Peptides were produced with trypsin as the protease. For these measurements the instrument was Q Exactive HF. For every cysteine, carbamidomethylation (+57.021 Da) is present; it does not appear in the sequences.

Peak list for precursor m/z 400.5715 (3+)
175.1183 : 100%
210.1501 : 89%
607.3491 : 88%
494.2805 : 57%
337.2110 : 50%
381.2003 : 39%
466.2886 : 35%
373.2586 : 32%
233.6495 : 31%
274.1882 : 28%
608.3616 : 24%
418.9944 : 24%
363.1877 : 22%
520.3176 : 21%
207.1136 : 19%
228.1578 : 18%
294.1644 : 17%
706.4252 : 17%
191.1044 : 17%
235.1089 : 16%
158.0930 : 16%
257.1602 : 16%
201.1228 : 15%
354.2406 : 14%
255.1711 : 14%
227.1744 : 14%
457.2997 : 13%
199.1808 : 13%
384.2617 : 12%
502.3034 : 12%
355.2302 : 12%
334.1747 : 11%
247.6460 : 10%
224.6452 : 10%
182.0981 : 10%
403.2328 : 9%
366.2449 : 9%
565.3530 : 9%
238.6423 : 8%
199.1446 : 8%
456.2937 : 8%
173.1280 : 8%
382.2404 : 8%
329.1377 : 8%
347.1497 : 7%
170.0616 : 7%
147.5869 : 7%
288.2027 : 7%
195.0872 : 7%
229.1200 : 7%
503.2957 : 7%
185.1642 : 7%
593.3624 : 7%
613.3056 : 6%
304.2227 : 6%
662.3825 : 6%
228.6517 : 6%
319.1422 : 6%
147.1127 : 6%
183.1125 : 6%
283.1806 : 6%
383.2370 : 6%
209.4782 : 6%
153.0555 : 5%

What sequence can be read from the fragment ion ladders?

Precursor: m/z 400.5715; charge: 3+; neutral mass: 1198.693 Da.

y ions: C-terminus first, starting mass water plus a proton (19.018):
y1 175.1183: +156.1005 = R
y2 274.1882: +99.0699 = V
y3 373.2586: +99.0704 = V
y4 520.3176: +147.0590 = F
y5 607.3491: +87.0315 = S
y6 706.4252: +99.0761 = V
Final y -> MH+: 493.27 = unidentified residues

b series | from N-terminus | start H+ (1.007):
b2 294.1644: +293.1571 = a gap that may be H + R (this step gives no order)
b3 381.2003: +87.0359 = S
b4 494.2805: +113.0802 = L/I
b5 593.3624: +99.0819 = V

What the steps support is <gap 293.1571>SLVSFVVR; they leave the rest open. L = Leu or Ile.

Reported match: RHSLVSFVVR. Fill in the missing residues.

RH weighs 293.160, for the gap of 293.1571.
Total: 1198.693 Da calculated, 1198.693 Da from the precursor.

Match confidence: 99%
Peak labels:
ion	m/z
y1	175.1183
y5	607.3491
b4	494.2805
b3	381.2003
a4	466.2886
y3	373.2586
y2	274.1882
b3-H2O	363.1877
y4	520.3176
internal-SF-CO	207.1136
b2	294.1644
y6	706.4252
b3++	191.1044
internal-SF	235.1089
y1-NH3	158.0930
y2-NH3	257.1602
internal-SL	201.1228
internal-VSF	334.1747
b4++	247.6460
b3-H2O++	182.0981
a5	565.3530
b4-H2O++	238.6423
internal-VV	199.1446
internal-SL-CO	173.1280
b2++	147.5869
y4-NH3	503.2957
b5	593.3624
b6-H2O	662.3825
internal-SL-H2O	183.1125